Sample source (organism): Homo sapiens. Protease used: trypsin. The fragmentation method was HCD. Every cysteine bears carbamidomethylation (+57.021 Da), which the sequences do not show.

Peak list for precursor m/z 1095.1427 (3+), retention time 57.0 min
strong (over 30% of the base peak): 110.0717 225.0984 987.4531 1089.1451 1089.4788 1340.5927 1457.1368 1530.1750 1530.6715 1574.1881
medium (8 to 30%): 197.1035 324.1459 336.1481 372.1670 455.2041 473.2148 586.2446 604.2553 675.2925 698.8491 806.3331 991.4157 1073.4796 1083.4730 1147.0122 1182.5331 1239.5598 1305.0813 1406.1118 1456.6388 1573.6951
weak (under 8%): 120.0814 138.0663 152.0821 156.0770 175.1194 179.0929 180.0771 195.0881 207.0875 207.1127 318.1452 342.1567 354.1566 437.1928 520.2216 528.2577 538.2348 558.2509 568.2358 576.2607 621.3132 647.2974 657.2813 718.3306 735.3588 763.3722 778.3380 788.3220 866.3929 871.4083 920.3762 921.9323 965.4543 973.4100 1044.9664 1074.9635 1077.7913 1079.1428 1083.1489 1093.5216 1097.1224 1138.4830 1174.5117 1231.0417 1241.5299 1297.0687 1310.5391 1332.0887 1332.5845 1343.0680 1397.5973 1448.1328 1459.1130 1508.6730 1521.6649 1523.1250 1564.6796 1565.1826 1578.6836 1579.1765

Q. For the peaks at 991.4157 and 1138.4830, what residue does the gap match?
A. Gap: 147.0673 | Match: phenylalanine (F) | Residue mass: 147.0684

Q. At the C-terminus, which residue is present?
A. Arginine (R)

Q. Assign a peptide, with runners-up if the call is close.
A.
1. HSFTMAMNAFGDMTSEEFRQVMNGFQNR [99%]

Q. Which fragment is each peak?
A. 175.1194: y1, 621.3132: y5, 735.3588: y6, 866.3929: y7, 1093.5216: y9, 698.8491: y11^2+, 763.3722: y12^2+, 871.4083: y14^2+, 921.9323: y15^2+, 987.4531: y16^2+, 1044.9664: y17^2+, 1073.4796: y18^2+, 1147.0122: y19^2+, 1182.5331: y20^2+, 1239.5598: y21^2+, 1305.0813: y22^2+, 1340.5927: y23^2+, 1406.1118: y24^2+, 1456.6388: y25^2+, 1530.1750: y26^2+, 1573.6951: y27^2+, 225.0984: b2, 372.1670: b3, 473.2148: b4, 604.2553: b5, 675.2925: b6, 806.3331: b7, 920.3762: b8, 991.4157: b9, 1138.4830: b10, 1310.5391: b12, 718.3306: y6-NH3, 1231.0417: y21-NH3^2+, 1332.0887: y23-NH3^2+, 1397.5973: y24-NH3^2+, 1448.1328: y25-NH3^2+, 1521.6649: y26-NH3^2+, 1564.6796: y27-H2O^2+, 1565.1826: y27-NH3^2+, 207.0875: b2-H2O, 354.1566: b3-H2O, 455.2041: b4-H2O, 586.2446: b5-H2O, 657.2813: b6-H2O, 788.3220: b7-H2O, 973.4100: b9-H2O, 197.1035: a2, 576.2607: a5, 647.2974: a6, 778.3380: a7, 1089.1451: precursor-H2O^3+, 1089.4788: precursor-NH3^3+, 110.0717: immonium H, 120.0814: immonium F, 1332.5845: y23-NH3^2+ 13C, 1457.1368: y25^2+ 13C, 1530.6715: y26^2+ 13C, 1574.1881: y27^2+ 13C